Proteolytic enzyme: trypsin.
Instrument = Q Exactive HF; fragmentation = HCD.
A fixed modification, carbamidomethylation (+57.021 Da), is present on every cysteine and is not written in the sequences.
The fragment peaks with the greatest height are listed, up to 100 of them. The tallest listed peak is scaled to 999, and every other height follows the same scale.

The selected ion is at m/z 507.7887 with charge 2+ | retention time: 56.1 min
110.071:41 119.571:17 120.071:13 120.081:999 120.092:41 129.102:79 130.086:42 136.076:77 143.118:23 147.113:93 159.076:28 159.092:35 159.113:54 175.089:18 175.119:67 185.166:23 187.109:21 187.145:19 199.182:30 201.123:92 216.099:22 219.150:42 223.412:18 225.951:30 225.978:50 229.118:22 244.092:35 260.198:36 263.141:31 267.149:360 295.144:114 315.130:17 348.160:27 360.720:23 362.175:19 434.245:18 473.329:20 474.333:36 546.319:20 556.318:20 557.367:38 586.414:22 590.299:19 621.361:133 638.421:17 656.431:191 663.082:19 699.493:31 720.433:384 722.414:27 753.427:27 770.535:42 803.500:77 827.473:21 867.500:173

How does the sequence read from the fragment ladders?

The 2+ precursor at m/z 507.7887 corresponds to a neutral mass of 1013.563 Da.

y series from the C-terminal end, starting value H2O + H+ (19.018):
y1 147.113: +128.095 = K
y2 260.198: +113.085 = L/I
y4 474.333: +214.135 = a mass that would fit L/I + T
y5 621.361: +147.028 = M(+15.99)
y6 720.433: +99.072 = V
y7 867.500: +147.067 = F
Step from the last y ion to MH+: 147.07 = F

Together the steps give FFVM[Oxidation][214.135]LK, with each open stretch written as its mass. Each L may be isoleucine.

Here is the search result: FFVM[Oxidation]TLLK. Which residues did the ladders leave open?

214.135 = TL (calculated 214.132)
The whole peptide comes to 1013.562 Da, against 1013.563 measured.

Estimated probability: 0.99
Assigned peaks: [(120.081, "imm. F"), (129.102, "y1-H2O"), (130.086, "y1-NH3"), (147.113, "y1"), (260.198, "y2"), (267.149, "a2"), (295.144, "b2"), (348.160, "int VM[Oxidation]T"), (360.720, "y6²⁺"), (362.175, "int M[Oxidation]TL"), (474.333, "y4"), (557.367, "y5-CH4SO"), (621.361, "y5"), (656.431, "y6-CH4SO"), (720.433, "y6"), (803.500, "y7-CH4SO"), (867.500, "y7")]